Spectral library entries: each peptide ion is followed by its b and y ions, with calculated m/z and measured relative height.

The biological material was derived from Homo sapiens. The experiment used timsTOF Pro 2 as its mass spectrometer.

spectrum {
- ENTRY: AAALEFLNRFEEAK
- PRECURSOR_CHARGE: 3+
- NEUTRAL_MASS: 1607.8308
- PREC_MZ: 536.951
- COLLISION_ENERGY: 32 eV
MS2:
214.119: 55 = b_3 / 218.150: 55 = y_2 / 327.203: 24 = b_4 / 347.193: 100 = y_3 / 390.206: 30 = y_6++ / 447.227: 43 = y_7++ / 456.245: 19 = b_5 / 476.235: 39 = y_4 / 503.769: 45 = y_8++ / 577.304: 54 = y_9++
623.304: 17 = y_5 / 641.825: 80 = y_10++ / 698.367: 78 = y_11++ / 733.886: 35 = y_12++ / 769.404: 6 = y_13++ / 779.405: 87 = y_6 / 893.448: 61 = y_7 / 1006.532: 60 = y_8 / 1153.600: 64 = y_9 / 1282.643: 43 = y_10
1391.695: 35 = b_12 / 1395.727: 16 = y_11
}

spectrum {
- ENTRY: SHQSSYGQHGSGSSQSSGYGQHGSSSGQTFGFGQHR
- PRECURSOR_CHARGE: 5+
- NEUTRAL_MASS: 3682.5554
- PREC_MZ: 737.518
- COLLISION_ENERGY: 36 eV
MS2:
351.178: 73 = y_6++ / 353.157: 100 = b_3 / 424.712: 66 = y_7++ / 440.236: 17 = y_3 / 497.258: 47 = y_4 / 578.742: 66 = b_11++ / 644.326: 99 = y_5 / 694.285: 74 = b_14++ / 698.324: 54 = y_13++ / 701.348: 47 = y_6
795.364: 73 = y_15++ / 848.416: 42 = y_7 / 949.464: 78 = y_8 / 1012.423: 20 = b_9 / 1047.928: 56 = b_21++ / 1084.978: 48 = y_21++
}

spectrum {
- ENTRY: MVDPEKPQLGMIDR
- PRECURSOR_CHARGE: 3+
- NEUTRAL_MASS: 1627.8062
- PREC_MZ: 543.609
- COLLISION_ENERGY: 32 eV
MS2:
231.116: 8 = b_2 / 346.143: 8 = b_3 / 403.230: 17 = y_3 / 443.196: 18 = b_4 / 465.247: 28 = y_8++ / 529.295: 8 = y_9++ / 534.270: 17 = y_4 / 591.292: 20 = y_5 / 593.816: 10 = y_10++ / 642.342: 28 = y_11++
670.341: 5 = b_12++ / 699.856: 14 = y_12++ / 704.376: 23 = y_6 / 832.435: 10 = y_7 / 929.487: 100 = y_8 / 1057.582: 10 = y_9 / 1186.625: 8 = y_10
}

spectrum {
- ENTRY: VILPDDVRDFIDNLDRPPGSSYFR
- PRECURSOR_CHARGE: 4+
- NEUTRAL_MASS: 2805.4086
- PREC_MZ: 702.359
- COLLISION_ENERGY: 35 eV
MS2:
533.775: 100 = y_9++ / 704.852: 61 = y_12++ / 752.419: 54 = b_7 / 762.365: 85 = y_13++ / 910.442: 57 = y_8 / 1066.543: 57 = y_9
}

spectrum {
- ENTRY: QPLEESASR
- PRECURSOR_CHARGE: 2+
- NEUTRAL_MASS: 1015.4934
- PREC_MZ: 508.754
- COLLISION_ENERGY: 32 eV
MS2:
420.220: 52 = y_4 / 549.263: 95 = y_5 / 678.305: 100 = y_6 / 791.389: 48 = y_7 / 888.442: 36 = y_8
}

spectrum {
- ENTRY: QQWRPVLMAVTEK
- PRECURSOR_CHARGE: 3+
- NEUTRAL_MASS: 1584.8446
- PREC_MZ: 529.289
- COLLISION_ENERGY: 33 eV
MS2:
276.155: 58 = y_2 / 377.203: 24 = y_3 / 476.271: 76 = y_4 / 547.309: 100 = y_5 / 665.371: 67 = y_11++ / 678.349: 39 = y_6 / 729.400: 100 = y_12++ / 890.502: 71 = y_8 / 908.510: 22 = b_7
}

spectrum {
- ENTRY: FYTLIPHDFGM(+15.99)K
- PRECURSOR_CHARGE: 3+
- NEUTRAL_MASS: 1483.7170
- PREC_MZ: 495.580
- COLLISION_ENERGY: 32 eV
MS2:
294.148: 50 = y_2 / 375.666: 49 = y_6++ / 412.187: 58 = b_3 / 424.192: 69 = y_7++ / 494.250: 40 = b_8++ / 498.238: 90 = y_4 / 613.265: 61 = y_5 / 669.332: 49 = y_11++ / 750.324: 34 = y_6 / 847.377: 100 = y_7
960.461: 53 = y_8
}

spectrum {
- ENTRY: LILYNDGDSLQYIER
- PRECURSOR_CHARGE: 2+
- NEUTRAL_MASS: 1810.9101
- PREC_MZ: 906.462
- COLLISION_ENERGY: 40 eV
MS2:
227.175: 100 = b_2 / 304.162: 57 = y_2 / 340.259: 20 = b_3 / 417.246: 59 = y_3 / 503.323: 48 = b_4 / 580.309: 44 = y_4 / 617.366: 53 = b_5 / 708.367: 50 = y_5 / 732.393: 46 = b_6 / 821.452: 27 = y_6
904.441: 17 = b_8 / 908.484: 15 = y_7 / 1023.511: 29 = y_8 / 1080.532: 73 = y_9 / 1104.557: 81 = b_10 / 1195.559: 30 = y_10 / 1309.602: 42 = y_11 / 1395.679: 20 = b_12 / 1472.665: 28 = y_12 / 1585.749: 45 = y_13
}

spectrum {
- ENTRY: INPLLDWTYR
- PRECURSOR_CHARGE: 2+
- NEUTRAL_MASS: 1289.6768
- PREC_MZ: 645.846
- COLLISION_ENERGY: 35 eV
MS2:
228.134: 55 = b_2 / 325.187: 96 = b_3 / 439.230: 62 = y_3 / 625.309: 76 = y_4 / 740.336: 9 = y_5 / 853.420: 46 = y_6 / 966.504: 34 = y_7 / 1063.557: 100 = y_8 / 1177.600: 35 = y_9
}

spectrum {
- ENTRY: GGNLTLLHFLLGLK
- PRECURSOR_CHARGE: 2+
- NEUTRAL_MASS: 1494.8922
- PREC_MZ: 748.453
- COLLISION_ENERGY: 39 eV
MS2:
229.093: 87 = b_3 / 317.218: 100 = y_3 / 342.177: 45 = b_4 / 443.225: 82 = b_5 / 543.386: 44 = y_5 / 556.309: 46 = b_6 / 690.455: 33 = y_6 / 827.514: 69 = y_7 / 940.598: 19 = y_8 / 1053.682: 32 = y_9
1066.604: 44 = b_10 / 1154.730: 40 = y_10 / 1179.688: 31 = b_11 / 1349.794: 18 = b_13
}

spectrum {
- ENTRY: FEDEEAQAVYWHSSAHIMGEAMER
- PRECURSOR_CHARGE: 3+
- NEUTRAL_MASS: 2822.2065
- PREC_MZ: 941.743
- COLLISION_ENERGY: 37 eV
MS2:
392.145: 57 = b_3 / 435.202: 52 = y_3 / 521.188: 38 = b_4 / 692.303: 75 = y_6 / 728.327: 100 = y_13++ / 849.326: 39 = b_7 / 902.898: 61 = y_15++ / 920.363: 18 = b_8 / 952.433: 63 = y_16++ / 987.951: 43 = y_17++
1019.432: 16 = b_9 / 1051.980: 44 = y_18++ / 1073.487: 66 = y_9 / 1087.499: 20 = y_19++
}

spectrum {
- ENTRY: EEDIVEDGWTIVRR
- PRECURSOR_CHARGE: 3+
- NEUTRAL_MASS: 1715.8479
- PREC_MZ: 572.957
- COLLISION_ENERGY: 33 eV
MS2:
444.264: 72 = y_7++ / 501.778: 58 = y_8++ / 543.373: 47 = y_4 / 566.299: 58 = y_9++ / 615.833: 100 = y_10++ / 644.420: 26 = y_5 / 672.375: 31 = y_11++ / 729.889: 54 = y_12++ / 794.410: 30 = y_13++ / 830.500: 49 = y_6
887.521: 39 = y_7 / 1131.591: 42 = y_9
}